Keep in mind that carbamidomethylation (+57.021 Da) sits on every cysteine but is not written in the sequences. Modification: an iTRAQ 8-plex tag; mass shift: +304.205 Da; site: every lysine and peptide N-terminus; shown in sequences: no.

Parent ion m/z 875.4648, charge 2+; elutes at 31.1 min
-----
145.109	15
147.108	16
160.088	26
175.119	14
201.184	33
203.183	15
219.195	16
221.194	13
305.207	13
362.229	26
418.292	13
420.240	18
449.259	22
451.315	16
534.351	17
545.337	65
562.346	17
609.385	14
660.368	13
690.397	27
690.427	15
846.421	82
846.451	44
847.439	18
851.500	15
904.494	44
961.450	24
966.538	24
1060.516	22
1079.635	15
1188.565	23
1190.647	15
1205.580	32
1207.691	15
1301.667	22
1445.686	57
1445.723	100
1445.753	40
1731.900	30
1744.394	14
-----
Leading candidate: GSIQVDGEDLVTGR
Probability: 99%
Mods: only the fixed ones | Precursor error: -3.5 ppm | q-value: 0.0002 | Source protein: Basement membrane-specific heparan sulfate proteoglycan core protein (Hspg2, Q05793) | Observed mass: 1748.915 Da | Residues the ladder does not order: G7-E8, L10-G13
Ions assigned:
175.119: y1
305.207: whole tag
362.229: b1
449.259: b2
534.351: a3
545.337: y5
562.346: b3
660.368: y6
690.397: b4
846.421: y8
904.494: b6
961.450: y9
1060.516: y10
1188.565: y11
1205.580: b9
1301.667: y12

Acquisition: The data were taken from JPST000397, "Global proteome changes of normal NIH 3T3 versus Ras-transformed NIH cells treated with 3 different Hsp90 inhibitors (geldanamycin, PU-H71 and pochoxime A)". Taxon: Mus musculus. The sample: material: cultured fibroblast cells; time: 24 h treatment; medium: DMEM with 10% fetal bovine serum; mixed in run: normal NIH-3T3 and Ras-transformed NIH-3T3 cells treated with vehicle (DMSO), geldanamycin, PU-H71 or pochoxime A. The protease here was trypsin. For these measurements the instrument was TripleTOF 5600.